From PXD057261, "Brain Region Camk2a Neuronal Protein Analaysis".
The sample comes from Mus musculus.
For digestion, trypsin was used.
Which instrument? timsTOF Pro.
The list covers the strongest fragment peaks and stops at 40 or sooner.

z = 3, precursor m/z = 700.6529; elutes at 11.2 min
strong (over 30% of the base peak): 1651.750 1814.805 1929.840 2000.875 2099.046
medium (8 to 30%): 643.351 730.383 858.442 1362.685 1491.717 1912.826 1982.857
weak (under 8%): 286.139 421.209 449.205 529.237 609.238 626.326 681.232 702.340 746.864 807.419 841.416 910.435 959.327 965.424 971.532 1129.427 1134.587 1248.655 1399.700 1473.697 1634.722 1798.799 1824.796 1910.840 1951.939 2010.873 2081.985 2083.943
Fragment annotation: y5 (643.351), y6 +S (730.383), y7 +Q (858.442), y8 +I (971.532), y9 +Y (1134.587), y11 +NN (1362.685), y12 +E (1491.717), y13 +C[Carbamidomethyl] (1651.750), y14 +Y (1814.805), y15 +D (1929.840), y15 2+ (965.424), y16 +A (2000.875), b3 +VAD (286.139), b4 +Y (449.205), b5 +C[Carbamidomethyl] (609.238), b9 (1129.427), y5-NH3 (626.326), y7-NH3 (841.416), y7-NH3 2+ (421.209), y12-H2O (1473.697), y13-NH3 (1634.722), y15-NH3 (1912.826), y16-H2O (1982.857)
Candidates: {"VADYC[Carbamidomethyl]ENNYIQSPDKQR": 0.99}
Elemental formula: C88H134N26O32S | Calculated monoisotopic mass: 2098.9378 Da | Error: -0.5 ppm | Explained intensity: 73% | Bond coverage: 11 of 16 | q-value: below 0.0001 | Source protein: Abl interactor 2 (Abi2, P62484) | Protein's organism: Mus musculus | Precursor neutral mass: 2098.937 Da | Order not fixed by the main ion series: P13-R17